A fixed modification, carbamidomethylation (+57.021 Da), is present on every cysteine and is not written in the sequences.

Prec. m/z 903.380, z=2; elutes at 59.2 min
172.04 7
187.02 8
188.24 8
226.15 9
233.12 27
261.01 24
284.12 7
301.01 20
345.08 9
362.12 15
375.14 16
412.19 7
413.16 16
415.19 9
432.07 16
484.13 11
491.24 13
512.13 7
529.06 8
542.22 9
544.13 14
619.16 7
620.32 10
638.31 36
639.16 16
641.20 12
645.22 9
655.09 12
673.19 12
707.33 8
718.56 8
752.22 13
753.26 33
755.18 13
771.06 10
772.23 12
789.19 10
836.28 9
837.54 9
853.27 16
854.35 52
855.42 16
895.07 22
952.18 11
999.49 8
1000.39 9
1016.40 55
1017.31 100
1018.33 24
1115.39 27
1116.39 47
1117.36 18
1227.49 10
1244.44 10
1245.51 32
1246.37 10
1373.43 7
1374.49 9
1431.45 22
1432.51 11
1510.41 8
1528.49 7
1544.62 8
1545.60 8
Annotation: 362.12: y3 +NTK, 491.24: y4 +E, 638.31: y5 +F, 753.26: y6 +N(+0.98), 854.35: y7 +T, 1017.31: y8 +Y, 1116.39: y9 +V, 1245.51: y10 +E, 1374.49: y11 +E, 1431.45: y12 +G, 261.01: b2 +ME, 375.14: b3 +N, 432.07: b4 +G, 789.19: b7 +EEV, 952.18: b8 +Y, 345.08: y3-NH3, 620.32: y5-H2O, 836.28: y7-H2O, 1000.39: y8-NH3, 1227.49: y10-H2O, 1528.49: y13-NH3, 415.19: b4-NH3, 544.13: b5-NH3, 673.19: b6-NH3, 772.23: b7-NH3, 233.12: a2, 639.16: y5 isotope, 855.42: y7 isotope, 1018.33: y8 isotope, 1117.36: y9 isotope, 1246.37: y10 isotope, 1432.51: y12 isotope
Candidate sequences:
- MENGEEVYTN(+0.98)FENTK 98%
Modified residues: deamidation on N10
Molecular formula: C76H112N18O31S
Matched intensity: 63%
Cleavages seen: 11 of 14
Protein match: R-phenyllactate dehydratase, medium subunit (fldB, D6GTN5)
Position in protein: 418-432
Measured neutral mass: 1804.745 Da

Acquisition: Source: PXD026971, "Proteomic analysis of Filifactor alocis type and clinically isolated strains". The biological source of the sample is Filifactor alocis. Recorded for this sample: material: cells; medium: fastidious anaerobe agar; time: 3 days; extract: tryptic digest (PreOmics iST). Proteins were cut into peptides with trypsin. The peptide ions were fragmented by HCD; the mass spectrometer was Orbitrap Fusion. Fragment masses are of low resolution, good to about 0.5 m/z.